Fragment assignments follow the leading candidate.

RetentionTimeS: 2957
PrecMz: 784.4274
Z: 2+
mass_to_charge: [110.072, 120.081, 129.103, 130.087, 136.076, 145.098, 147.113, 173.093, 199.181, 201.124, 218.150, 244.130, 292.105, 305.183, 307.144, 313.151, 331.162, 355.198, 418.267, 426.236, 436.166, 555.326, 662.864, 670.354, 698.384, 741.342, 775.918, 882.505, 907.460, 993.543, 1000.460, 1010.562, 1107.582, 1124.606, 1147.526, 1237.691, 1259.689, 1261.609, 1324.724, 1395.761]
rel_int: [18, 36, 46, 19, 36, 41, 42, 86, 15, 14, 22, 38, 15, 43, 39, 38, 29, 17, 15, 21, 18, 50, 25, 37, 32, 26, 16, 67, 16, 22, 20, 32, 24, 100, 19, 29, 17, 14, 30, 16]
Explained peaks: 147.113: y1, 218.150: y2, 305.183: y3, 418.267: y4, 555.326: y5, 670.354: y6, 882.505: y8, 1010.562: y9, 1124.606: y10, 1237.691: y11, 1324.724: y12, 662.864: y12++, 1395.761: y13, 698.384: y13++, 173.093: b2, 244.130: b3, 331.162: b4, 129.103: y1-H2O, 130.087: y1-NH3, 201.124: y2-NH3, 993.543: y9-NH3, 1107.582: y10-NH3, 313.151: b4-H2O, 426.236: b5-H2O, 145.098: a2, 775.918: precursor-NH3++, 110.072: imm H
Peptide call: TAASLNQVLDHLSAK (0.99)
Mods: none | Elemental formula: C67H114N20O23 | Precursor error: +2.3 ppm | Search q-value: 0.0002 | Protein match: non-specific serine/threonine protein kinase (LOC116293636, A0A6P8HKP4) | Precursor neutral mass: 1566.840 Da

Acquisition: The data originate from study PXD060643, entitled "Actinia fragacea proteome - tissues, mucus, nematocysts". The sample was obtained from Actinia fragacea. Experimental condition: extract: SDT buffer protein extract, trypsin digest. The proteins were cleaved with trypsin. Precursors were fragmented using HCD; instrument: Q Exactive HF.